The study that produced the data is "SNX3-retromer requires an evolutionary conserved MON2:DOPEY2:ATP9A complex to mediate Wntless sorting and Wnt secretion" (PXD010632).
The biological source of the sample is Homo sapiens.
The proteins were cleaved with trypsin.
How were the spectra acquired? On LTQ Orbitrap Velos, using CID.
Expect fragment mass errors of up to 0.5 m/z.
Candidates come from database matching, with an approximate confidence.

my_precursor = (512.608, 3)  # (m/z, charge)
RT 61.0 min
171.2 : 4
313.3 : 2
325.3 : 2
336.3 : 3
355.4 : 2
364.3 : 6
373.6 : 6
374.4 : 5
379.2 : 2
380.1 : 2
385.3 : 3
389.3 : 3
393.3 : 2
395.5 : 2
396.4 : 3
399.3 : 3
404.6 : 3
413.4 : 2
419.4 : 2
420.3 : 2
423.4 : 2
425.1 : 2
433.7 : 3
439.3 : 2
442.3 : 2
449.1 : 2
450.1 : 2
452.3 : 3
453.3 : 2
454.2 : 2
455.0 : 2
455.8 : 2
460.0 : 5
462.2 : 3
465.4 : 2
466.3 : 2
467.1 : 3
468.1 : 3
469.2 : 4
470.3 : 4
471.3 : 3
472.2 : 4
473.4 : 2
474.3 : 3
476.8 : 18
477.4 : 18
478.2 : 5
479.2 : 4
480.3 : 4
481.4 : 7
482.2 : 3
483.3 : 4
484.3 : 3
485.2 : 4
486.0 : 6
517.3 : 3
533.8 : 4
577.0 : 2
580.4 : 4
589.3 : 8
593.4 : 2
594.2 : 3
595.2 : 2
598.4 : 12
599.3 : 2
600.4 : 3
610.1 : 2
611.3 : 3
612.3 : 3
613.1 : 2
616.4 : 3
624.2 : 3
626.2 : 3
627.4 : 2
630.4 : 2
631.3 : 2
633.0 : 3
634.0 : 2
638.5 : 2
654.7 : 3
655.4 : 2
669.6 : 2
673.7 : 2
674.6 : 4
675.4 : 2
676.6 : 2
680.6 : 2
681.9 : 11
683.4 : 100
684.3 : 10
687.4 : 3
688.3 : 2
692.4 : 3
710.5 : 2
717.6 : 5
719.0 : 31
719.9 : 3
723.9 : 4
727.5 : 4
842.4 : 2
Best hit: VAGIESHSELQISR(+10) 99%
Backbone bonds with an ion: 5 of 13
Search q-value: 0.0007
Source protein: Nuclear mitotic apparatus protein 1 (NUMA1, Q14980)
Residues: 856-869
Observed mass: 1534.802 Da
Residues whose order the peaks leave open: G3-I4, E5-H7, S8-Q11, I12-R14
Matched peaks: 385.3 = y3 | 842.4 = y7 | 598.4 = y10 2+ | 683.4 = y12 2+ | 719.0 = y13 2+ | 589.3 = y10-H2O 2+